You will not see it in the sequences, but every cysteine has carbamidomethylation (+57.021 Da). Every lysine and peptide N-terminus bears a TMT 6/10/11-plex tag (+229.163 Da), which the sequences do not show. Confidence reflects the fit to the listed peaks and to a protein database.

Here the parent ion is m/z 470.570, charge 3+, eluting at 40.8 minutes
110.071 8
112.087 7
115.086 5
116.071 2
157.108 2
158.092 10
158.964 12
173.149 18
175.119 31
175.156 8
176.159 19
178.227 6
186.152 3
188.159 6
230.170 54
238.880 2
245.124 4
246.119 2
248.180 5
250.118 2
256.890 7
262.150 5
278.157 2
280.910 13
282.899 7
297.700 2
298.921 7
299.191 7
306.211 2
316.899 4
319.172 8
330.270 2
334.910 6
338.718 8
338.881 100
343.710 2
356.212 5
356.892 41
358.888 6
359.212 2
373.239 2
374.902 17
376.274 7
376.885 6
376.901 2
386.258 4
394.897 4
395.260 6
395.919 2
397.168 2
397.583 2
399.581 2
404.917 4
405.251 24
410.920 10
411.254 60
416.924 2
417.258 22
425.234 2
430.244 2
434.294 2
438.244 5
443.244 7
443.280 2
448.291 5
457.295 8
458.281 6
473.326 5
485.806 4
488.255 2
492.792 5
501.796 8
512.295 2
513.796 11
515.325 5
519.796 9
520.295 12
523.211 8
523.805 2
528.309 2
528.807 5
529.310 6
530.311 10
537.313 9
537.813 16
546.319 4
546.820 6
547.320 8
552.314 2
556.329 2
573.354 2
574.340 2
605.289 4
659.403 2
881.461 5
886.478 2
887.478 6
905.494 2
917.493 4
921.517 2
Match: S(+79.97)GS(+79.97)IKGSR
Confidence: strong
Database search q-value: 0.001
Organism: Homo sapiens
Precursor neutral mass: 1408.688 Da
Order taken from the database: G2-S3
What each peak is:
mz,ion
230.170,cleaved tag
175.119,y1
158.092,y1-NH3
523.211,b3-H3PO4
338.718,y4++
319.172,y3
112.087,imm(R-NH3)
395.260,y5++
458.281,y7-H3PO4++
262.150,y2
356.212,b2-H3PO4
386.258,y5-H2O++
245.124,y2-NH3
157.108,y1-H2O
397.168,b1
659.403,y4-NH3

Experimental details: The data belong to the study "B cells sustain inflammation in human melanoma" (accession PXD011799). Species sampled: Homo sapiens. Sample conditions: material: EBV-immortalized B cells (peripheral blood and tumor-associated); extract: TiO2 phosphopeptide enrichment; fraction: 9. The proteins had been digested by trypsin. Note that the data were acquired on Orbitrap Fusion Lumos with HCD fragmentation.